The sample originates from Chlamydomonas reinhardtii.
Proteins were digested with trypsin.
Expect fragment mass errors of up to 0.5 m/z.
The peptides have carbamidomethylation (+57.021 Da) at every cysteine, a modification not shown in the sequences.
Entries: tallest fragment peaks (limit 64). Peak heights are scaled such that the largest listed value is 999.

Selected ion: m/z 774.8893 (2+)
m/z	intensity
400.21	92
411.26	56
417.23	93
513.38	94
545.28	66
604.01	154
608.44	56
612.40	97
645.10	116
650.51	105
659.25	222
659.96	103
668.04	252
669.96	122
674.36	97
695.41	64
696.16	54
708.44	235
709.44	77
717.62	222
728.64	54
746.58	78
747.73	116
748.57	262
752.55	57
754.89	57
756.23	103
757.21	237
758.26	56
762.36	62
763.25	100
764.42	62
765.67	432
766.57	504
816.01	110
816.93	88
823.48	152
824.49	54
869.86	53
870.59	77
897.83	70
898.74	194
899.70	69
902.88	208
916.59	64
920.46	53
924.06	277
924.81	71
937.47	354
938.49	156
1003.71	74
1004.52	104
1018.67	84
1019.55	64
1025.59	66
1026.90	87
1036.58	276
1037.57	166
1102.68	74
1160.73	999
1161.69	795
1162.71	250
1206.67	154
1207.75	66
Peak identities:
ion	m/z
y4	417.23
y5 +K	545.28
y6 +Y	708.44
y7 +D	823.48
y8 +N	937.47
y9 +V	1036.58
y11 +GL	1206.67
y11++	604.01
y12++ +Q	668.04
y13++ +V	717.62
b4	400.21
b5 +L	513.38
b6 +V	612.40
b9 +NDY	1004.52
y8-NH3	920.46
prec-H2O++	765.67
y8 isotope	938.49
y9 isotope	1037.57
y11 isotope	1207.75
ID: DVQGLVNDYKANGR
Conf.: 99%
Also possible: none
Mods: none; Monoisotopic mass: 1547.7692 Da; Precursor mass error: -3.3 ppm; Backbone bonds with an ion: 10 of 13; Observed mass: 1547.764 Da